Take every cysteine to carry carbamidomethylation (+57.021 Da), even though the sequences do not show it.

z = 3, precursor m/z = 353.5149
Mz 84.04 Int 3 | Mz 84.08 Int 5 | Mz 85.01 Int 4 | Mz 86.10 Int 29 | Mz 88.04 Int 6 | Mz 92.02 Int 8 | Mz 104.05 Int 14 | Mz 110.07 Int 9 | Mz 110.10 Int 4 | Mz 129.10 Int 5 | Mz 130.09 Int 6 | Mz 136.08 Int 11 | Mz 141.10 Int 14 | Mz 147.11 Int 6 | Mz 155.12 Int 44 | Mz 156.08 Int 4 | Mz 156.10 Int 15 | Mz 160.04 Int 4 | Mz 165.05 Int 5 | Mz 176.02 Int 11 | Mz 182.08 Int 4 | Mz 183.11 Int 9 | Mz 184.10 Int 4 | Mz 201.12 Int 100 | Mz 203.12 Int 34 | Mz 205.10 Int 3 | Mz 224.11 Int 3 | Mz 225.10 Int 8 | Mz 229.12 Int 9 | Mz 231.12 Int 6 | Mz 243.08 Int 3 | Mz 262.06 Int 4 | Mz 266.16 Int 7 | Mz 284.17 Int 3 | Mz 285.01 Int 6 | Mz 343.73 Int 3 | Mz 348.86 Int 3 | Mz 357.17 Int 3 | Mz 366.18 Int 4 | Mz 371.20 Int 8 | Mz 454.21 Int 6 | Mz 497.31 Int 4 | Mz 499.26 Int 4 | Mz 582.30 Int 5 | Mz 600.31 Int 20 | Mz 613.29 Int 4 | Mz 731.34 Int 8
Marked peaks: 147.11 (y1 +K), 284.17 (y2 +H), 371.20 (y3 +S), 499.26 (y4 +Q), 600.31 (y5 +T), 731.34 (y6 +M), 366.18 (y6++), 229.12 (b2 +DI), 129.10 (y1-H2O), 130.09 (y1-NH3), 266.16 (y2-H2O), 582.30 (y5-H2O), 357.17 (y6-H2O++), 88.04 (a1), 201.12 (a2), 203.12 (internal VM-CO), 225.10 (internal SH), 231.12 (internal VM), 454.21 (internal TQSH), 84.04 (imm Q-NH3), 84.08 (imm K-NH3), 86.10 (imm L/I), 104.05 (imm M), 110.07 (imm H)
Call: DIVMTQSHK
Match confidence: 99%
Modifications: none
Molecular formula: C44H75N13O15S
Precursor mass error: +0.2 ppm
Share of listed intensity explained: 64%
Measured neutral mass: 1057.523 Da
Peptide ends: one end was not made by the enzyme

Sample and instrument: Organism(s): Mus musculus. Experimental condition: strain: C57BL/6J; material: testis; time: 8 weeks of age; extract: calmodulin immunoprecipitation eluate. Protein digestion was performed with trypsin. Analysis was carried out on Q Exactive HF. Fragment m/z values are singly charged equivalents where a charge could be assigned, and as recorded otherwise.